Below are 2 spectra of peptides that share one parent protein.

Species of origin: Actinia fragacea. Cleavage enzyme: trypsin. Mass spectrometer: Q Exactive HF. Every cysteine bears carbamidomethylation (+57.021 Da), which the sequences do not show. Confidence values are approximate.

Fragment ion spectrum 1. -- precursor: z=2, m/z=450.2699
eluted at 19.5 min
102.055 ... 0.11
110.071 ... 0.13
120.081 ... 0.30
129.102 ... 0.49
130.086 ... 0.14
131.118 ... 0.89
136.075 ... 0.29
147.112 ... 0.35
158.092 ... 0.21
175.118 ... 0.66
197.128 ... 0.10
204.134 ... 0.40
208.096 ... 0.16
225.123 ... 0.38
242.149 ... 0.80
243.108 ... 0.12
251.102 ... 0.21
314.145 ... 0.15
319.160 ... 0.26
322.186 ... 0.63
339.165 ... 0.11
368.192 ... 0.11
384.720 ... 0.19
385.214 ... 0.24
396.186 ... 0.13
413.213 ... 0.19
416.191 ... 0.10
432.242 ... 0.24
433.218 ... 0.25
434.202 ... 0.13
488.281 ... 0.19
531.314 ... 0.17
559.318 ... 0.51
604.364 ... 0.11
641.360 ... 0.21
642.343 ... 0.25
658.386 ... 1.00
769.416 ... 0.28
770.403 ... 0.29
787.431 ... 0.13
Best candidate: LQVAGNAVK
Conf.: firm
Interpreted peaks: y1-H2O (129.10), y1-NH3 (130.09), y1 (147.11), b2-NH3 (225.12), b2 (242.15), int. AGN (243.11), int. AGNA (314.15), y8-NH3²⁺ (385.21), y5 (488.28), y6 (559.32), y7-NH3 (641.36), y7 (658.39), y8-NH3 (769.42)
Further peaks fit a co-eluting peptide: IQQVLDGK (2+), giving y2 (204.13), y3 (319.16), y4 (432.24), y5 (531.31), y7 (787.43)

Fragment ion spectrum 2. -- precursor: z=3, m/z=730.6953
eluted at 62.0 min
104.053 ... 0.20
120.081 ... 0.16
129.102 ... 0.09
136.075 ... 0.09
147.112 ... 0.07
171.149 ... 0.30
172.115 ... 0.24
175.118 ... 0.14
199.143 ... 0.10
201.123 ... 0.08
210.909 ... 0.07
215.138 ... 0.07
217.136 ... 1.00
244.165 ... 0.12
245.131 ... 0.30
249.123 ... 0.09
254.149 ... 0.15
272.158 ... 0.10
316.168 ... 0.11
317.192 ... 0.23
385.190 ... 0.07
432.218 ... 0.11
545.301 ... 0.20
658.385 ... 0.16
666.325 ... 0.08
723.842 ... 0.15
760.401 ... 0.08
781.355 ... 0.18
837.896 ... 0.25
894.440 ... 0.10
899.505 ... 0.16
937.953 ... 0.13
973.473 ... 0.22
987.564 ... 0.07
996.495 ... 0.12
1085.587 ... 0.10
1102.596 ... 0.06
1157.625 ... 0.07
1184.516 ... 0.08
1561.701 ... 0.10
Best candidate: MIASLLDDNDDSNKLLDAAR
Conf.: firm
Interpreted peaks: imm(M) (104.05), y1 (175.12), int. SL (201.12), a2 (217.14), b2 (245.13), int. IAS-H2O (254.15), int. IAS (272.16), b3 (316.17), y3 (317.19), b4-H2O (385.19), y4 (432.22), y5 (545.30), y6 (658.39), y12²⁺ (666.33), y13²⁺ (723.84), y14²⁺ (781.36), y15²⁺ (837.90), y16²⁺ (894.44), y17²⁺ (937.95), y14 (1561.70)

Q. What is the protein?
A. Talin-2-like (LOC116304195, A0A6P8IU60, Actinia tenebrosa).